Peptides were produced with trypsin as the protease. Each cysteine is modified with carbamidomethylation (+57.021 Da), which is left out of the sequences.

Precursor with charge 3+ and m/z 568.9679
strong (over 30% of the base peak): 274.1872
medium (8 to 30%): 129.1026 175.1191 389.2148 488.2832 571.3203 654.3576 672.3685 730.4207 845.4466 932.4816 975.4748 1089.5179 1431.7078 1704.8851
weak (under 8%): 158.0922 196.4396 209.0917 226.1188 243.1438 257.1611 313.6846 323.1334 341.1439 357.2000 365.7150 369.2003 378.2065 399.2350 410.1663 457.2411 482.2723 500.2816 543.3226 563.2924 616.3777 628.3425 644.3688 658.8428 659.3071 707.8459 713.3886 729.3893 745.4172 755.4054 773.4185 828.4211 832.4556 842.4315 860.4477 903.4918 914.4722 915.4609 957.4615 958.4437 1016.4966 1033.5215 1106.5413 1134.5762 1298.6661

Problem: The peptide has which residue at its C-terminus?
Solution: Arginine, symbol R.

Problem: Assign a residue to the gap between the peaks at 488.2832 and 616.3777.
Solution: The two peaks differ by 128.0945; this matches lysine (K), residue mass 128.0950.

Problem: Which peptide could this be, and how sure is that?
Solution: RLETATTSDNKVDVR - 99%

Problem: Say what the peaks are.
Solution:
ion	m/z
y1	175.1191
y2	274.1872
y3	389.2148
y4	488.2832
y5	616.3777
y6	730.4207
y6^2+	365.7150
y7	845.4466
y8	932.4816
y9	1033.5215
y10	1134.5762
b3	399.2350
b4	500.2816
b5	571.3203
b6	672.3685
b7	773.4185
b8	860.4477
b9	975.4748
b10	1089.5179
b12^2+	658.8428
b13	1431.7078
y1-17	158.0922
y2-17	257.1611
y6-17	713.3886
y6-17^2+	357.2000
y7-17	828.4211
y8-18	914.4722
y8-17	915.4609
y9-17	1016.4966
b4-18	482.2723
b6-18	654.3576
b7-18	755.4054
b7-18^2+	378.2065
b8-18	842.4315
b9-18	957.4615
b9-17	958.4437
b12-18	1298.6661
b13-17^2+	707.8459
a5	543.3226
a6	644.3688
a7	745.4172
a8	832.4556
parent-17^3+	563.2924
parent	1704.8851
int NK	243.1438
int DNKV	457.2411

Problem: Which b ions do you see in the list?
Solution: b3, b4, b5, b6, b7, b8, b9, b10, b12 and b13.

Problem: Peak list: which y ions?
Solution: y1, y2, y3, y4, y5, y6, y7, y8, y9 and y10.